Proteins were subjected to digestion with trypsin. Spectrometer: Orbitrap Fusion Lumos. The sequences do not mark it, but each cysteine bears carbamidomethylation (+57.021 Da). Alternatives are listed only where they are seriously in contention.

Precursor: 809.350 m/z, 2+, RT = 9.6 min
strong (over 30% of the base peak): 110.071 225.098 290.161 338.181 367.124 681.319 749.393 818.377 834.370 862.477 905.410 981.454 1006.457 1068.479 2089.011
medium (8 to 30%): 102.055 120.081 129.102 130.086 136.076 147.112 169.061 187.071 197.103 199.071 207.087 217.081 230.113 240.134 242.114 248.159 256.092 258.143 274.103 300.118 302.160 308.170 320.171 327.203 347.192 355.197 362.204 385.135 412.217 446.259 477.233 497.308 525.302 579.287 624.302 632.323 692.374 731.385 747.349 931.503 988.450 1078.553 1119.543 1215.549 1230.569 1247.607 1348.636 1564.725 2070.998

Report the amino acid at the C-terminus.
Lysine (K)

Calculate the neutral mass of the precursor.
Computed: 1616.685 Da. Method: (m/z − 1.00728) × 2.

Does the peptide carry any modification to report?
None.

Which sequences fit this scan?
1. EGSEFSFSDGEVAEK (confidence 0.99)

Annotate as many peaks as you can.
* 102.055 = a1
* 120.081 = Imm-F
* 129.102 = y1-H2O
* 130.086 = y1-NH3
* 147.112 = y1
* 169.061 = b2-H2O
* 187.071 = b2
* 256.092 = b3-H2O
* 258.143 = y2-H2O
* 274.103 = b3
* 347.192 = y3
* 385.135 = b4-H2O
* 446.259 = y4
* 632.323 = y6
* 747.349 = y7
* 981.454 = y9
* 1068.479 = y10
* 1215.549 = y11

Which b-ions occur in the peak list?
b2 and b3.